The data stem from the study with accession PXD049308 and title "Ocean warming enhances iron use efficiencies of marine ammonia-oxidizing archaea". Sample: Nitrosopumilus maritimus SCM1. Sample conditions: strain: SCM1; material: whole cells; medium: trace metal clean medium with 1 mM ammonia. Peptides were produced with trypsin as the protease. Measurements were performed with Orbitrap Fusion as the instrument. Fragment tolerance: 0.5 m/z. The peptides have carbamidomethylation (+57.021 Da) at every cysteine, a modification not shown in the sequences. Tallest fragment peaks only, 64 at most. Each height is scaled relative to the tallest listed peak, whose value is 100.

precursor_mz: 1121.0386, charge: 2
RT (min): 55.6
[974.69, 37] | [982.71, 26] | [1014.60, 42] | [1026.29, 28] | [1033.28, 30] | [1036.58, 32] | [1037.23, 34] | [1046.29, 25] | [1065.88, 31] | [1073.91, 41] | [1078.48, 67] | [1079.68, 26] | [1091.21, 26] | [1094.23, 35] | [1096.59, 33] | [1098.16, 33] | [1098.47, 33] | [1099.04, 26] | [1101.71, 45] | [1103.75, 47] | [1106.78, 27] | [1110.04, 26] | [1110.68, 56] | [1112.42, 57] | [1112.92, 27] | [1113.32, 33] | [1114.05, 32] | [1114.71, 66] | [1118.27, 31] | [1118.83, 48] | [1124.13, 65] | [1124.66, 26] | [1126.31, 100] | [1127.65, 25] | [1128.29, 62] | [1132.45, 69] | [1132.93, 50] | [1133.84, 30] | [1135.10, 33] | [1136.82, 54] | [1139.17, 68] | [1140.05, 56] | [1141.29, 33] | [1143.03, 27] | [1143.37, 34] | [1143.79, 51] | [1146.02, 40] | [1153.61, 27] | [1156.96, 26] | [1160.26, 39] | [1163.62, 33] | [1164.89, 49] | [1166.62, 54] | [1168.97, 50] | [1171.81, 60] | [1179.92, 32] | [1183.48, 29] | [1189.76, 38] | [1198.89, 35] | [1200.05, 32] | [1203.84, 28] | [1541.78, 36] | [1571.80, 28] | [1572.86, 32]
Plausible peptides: {"GSIVDIDPFGSPAAFFDCGIR": "60%"}
Measured neutral mass: 2240.063 Da
Peak annotations:
* 1112.42 = precursor-H2O++
* 1153.61 = y10
* 1541.78 = y14